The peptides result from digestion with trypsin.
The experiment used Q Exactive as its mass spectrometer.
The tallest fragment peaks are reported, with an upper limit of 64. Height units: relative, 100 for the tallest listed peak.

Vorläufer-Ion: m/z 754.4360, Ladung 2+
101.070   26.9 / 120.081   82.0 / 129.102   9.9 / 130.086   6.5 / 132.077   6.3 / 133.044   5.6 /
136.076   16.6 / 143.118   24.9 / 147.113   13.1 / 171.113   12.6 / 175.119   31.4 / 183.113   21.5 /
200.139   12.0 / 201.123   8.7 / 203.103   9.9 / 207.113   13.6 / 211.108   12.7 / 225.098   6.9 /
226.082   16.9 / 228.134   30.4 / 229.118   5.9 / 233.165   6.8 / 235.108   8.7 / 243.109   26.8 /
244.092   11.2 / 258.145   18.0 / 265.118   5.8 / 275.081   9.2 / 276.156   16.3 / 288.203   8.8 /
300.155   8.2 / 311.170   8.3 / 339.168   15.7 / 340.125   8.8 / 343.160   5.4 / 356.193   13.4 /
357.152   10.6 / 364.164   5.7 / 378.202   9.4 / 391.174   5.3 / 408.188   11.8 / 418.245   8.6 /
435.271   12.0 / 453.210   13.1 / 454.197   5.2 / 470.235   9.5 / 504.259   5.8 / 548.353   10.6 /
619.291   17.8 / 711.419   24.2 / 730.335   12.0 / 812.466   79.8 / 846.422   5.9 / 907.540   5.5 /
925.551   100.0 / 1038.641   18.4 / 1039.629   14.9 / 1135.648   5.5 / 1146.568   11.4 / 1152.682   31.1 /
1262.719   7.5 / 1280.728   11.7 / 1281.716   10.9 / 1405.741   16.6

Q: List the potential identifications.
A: LNQNLLTYLFIR
Estimated confidence: confident

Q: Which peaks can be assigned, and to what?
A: 101.070 (Imm-Q), 120.081 (Imm-F), 136.076 (Imm-Y), 175.119 (y1), 200.139 (a2), 211.108 (b2-NH3), 228.134 (b2), 243.109 (internal-NQ), 265.118 (internal-TY), 288.203 (y2), 339.168 (b3-NH3), 356.193 (b3), 357.152 (internal-NQN), 378.202 (internal-LTY), 418.245 (y3-NH3), 435.271 (y3), 453.210 (b4-NH3), 470.235 (b4), 548.353 (y4), 711.419 (y5), 812.466 (y6), 907.540 (y7-H2O), 925.551 (y7), 1038.641 (y8), 1135.648 (y9-NH3), 1152.682 (y9), 1262.719 (y10-H2O), 1280.728 (y10)

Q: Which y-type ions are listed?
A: y1, y2, y3, y4, y5, y6, y7, y8, y9 and y10.